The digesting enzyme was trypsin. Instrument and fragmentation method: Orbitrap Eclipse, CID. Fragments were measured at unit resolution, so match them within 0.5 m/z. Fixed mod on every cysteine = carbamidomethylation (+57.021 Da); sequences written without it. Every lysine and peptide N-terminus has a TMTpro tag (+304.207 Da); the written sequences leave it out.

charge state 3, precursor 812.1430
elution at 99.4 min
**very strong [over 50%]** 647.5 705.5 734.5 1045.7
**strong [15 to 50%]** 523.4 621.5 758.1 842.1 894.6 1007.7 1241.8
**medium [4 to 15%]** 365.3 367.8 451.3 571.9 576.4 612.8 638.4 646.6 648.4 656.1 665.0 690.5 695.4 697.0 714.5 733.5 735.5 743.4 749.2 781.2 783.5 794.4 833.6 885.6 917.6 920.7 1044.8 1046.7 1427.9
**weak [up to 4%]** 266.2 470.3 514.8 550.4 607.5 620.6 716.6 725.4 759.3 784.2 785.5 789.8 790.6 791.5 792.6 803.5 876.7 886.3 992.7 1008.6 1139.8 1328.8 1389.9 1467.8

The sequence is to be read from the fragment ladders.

A precursor at m/z 812.1430 with charge 3+ means a neutral mass of 2433.407 Da.

y series, read from the C-terminus, starting from water plus a proton (19.018):
y1 451.3: +432.3 = K(+304.21)
y2 550.4: +99.1 = V
y3 647.5: +97.1 = P
y4 734.5: +87.0 = S
y5 833.6: +99.1 = V
y6 920.7: +87.1 = S
y7 1007.7: +87.0 = S
y? 1389.9: +382.2 = an unresolved gap
Intact peptide (MH+) less the final y ion: 1044.5 = an unresolved gap

The b series is read from the N-terminus and starts from a proton (1.007):
b? 576.4: +575.4 = a gap that fits D + R, after taking off the terminal +304.21 (order open)
b? 690.5: +114.1 = N
b? 803.5: +113.0 = L/I
b? 917.6: +114.1 = N
b? 1045.7: +128.1 = Q
b? 1241.8: +196.1 = a gap that fits P + V (order open)
b? 1328.8: +87.0 = S
b? 1427.9: +99.1 = V

Together the steps give [575.4]NLNQ[196.1]SVSSVSPVK, with each open stretch written as its mass. Mass does not tell L from I, so L stands for either.

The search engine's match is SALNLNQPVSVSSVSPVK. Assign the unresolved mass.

Gap 575.4 -> (tmtpro)-SAL (575.360)
Gap 196.1 -> PV (196.121)
The whole peptide comes to 2433.409 Da, against 2433.407 measured.

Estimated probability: 0.99
Marked peaks:
734.5,y4
647.5,y3
1045.7,b7
705.5,b11-H2O²⁺
894.6,b15²⁺
842.1,b14-H2O²⁺
621.5,b9²⁺
523.4,b7²⁺
1007.7,y7
758.1,b12²⁺
1241.8,b9
833.6,y5
656.1,b10-H2O²⁺
735.5,y4 isotope
917.6,b6
1046.7,b7 isotope
451.3,y1
648.4,y3 isotope
885.6,b15-H2O²⁺
690.5,b4
920.7,y6
695.4,y11²⁺
1427.9,b11
665.0,b10²⁺
367.8,y4²⁺
576.4,b3
714.5,b11²⁺
803.5,b5
992.7,b17²⁺
1328.8,b10
785.5,b5-H2O
716.6,y4-H2O
550.4,y2
1389.9,y11
1008.6,y7 isotope